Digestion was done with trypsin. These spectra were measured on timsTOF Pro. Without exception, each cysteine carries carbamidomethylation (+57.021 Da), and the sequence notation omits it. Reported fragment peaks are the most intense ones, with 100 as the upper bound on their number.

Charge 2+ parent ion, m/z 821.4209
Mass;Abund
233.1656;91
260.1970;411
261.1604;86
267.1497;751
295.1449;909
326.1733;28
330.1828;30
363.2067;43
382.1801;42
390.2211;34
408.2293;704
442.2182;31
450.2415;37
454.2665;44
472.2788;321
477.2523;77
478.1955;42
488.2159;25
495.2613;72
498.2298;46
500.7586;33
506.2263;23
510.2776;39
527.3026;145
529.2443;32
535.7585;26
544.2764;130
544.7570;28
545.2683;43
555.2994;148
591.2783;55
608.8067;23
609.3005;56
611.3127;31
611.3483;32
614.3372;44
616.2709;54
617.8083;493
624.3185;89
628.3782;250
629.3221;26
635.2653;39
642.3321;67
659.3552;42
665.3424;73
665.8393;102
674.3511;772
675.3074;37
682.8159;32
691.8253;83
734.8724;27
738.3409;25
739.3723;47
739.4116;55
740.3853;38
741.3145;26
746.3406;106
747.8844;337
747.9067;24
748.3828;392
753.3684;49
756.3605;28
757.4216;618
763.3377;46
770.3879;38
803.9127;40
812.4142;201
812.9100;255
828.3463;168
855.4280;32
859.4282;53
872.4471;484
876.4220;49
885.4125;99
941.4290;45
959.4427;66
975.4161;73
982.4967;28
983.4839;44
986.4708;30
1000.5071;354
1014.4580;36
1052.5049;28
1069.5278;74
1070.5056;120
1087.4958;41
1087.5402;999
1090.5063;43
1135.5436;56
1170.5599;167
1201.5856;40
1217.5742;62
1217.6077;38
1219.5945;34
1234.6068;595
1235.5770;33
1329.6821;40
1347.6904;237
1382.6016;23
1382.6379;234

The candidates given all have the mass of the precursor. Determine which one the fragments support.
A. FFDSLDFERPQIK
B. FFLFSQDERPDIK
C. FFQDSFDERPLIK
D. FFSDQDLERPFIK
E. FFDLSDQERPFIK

B
b and y ions that find a matching peak: 7 for A, 24 for B, 7 for C, 9 for D and 8 for E.

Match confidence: very high, 99%
Annotated peaks: {"1087.5402": "y9", "295.1449": "b2", "674.3511": "y11++", "267.1497": "a2", "408.2293": "b3", "757.4216": "y6", "1234.6068": "y10", "617.8083": "y10++", "872.4471": "y7", "260.1970": "y2", "748.3828": "y12++ isotope", "1000.5071": "y8", "747.8844": "y12++", "472.2788": "y4", "812.9100": "precursor-NH3++", "628.3782": "y5", "1347.6904": "y11", "1382.6379": "b11", "812.4142": "precursor-H2O++", "1170.5599": "b9", "555.2994": "b4", "527.3026": "a4", "544.2764": "y9++", "1070.5056": "y9-NH3", "665.8393": "y11-NH3++", "885.4125": "b7", "233.1656": "internal FL-CO", "624.3185": "b5-H2O", "261.1604": "internal FL", "691.8253": "b11++", "1069.5278": "y9-H2O", "665.3424": "y11-H2O++", "495.2613": "internal FLFS", "642.3321": "b5", "1217.5742": "y10-NH3", "609.3005": "y10-NH3++", "739.4116": "y6-H2O", "753.3684": "b6-NH3", "498.2298": "internal DERP", "983.4839": "y8-NH3", "454.2665": "y4-H2O", "614.3372": "a5", "478.1955": "internal FSQD", "1329.6821": "y11-H2O", "770.3879": "b6", "1014.4580": "b8", "390.2211": "b3-H2O", "500.7586": "y8++", "611.3483": "y5-NH3", "682.8159": "b11-H2O++", "855.4280": "y7-NH3", "982.4967": "y8-H2O", "326.1733": "internal PDI", "535.7585": "y9-NH3++", "608.8067": "y10-H2O++"}